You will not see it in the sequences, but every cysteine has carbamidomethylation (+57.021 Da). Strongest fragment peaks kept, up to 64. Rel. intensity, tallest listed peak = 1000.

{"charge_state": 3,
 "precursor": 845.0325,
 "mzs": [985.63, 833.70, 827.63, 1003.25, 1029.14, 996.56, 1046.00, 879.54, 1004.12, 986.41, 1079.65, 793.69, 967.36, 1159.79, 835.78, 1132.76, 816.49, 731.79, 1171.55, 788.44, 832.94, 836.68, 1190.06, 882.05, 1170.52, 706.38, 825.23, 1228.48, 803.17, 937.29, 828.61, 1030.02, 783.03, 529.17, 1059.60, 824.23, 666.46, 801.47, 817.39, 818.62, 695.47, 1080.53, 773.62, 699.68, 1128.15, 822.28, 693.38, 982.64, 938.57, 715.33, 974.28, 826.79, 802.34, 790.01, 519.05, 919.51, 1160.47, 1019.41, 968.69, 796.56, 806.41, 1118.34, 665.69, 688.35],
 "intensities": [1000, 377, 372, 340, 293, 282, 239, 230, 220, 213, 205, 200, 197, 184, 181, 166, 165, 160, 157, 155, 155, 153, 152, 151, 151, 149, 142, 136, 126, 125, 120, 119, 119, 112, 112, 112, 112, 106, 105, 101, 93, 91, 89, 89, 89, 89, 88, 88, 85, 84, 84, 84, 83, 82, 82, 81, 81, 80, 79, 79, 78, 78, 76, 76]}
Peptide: QSCTSPDNFVYHCLANSYQNK (90%)
Molecular formula: C107H157N31O37S2
Mass error: -1.6 ppm
Matched intensity: 25%
Bond coverage: 6 of 20
Fragment annotation:
806.41,y7-H2O
824.23,y7
879.54,y14++
919.51,y8-H2O
937.29,y8 or y15++
985.63,y16++
1019.41,b9-H2O
1029.14,y17++
1079.65,y18++
1118.34,b10-H2O
1159.79,y19++

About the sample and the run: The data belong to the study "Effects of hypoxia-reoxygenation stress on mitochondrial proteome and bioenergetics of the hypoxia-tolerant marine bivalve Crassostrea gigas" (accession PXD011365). Biological source: Magallana gigas. Recorded for this sample: material: gill mitochondria; extract: phosphoprotein-enriched mitochondrial proteins. Digestion protease: trypsin. Low-resolution MS/MS; allow 0.5 m/z on fragment masses.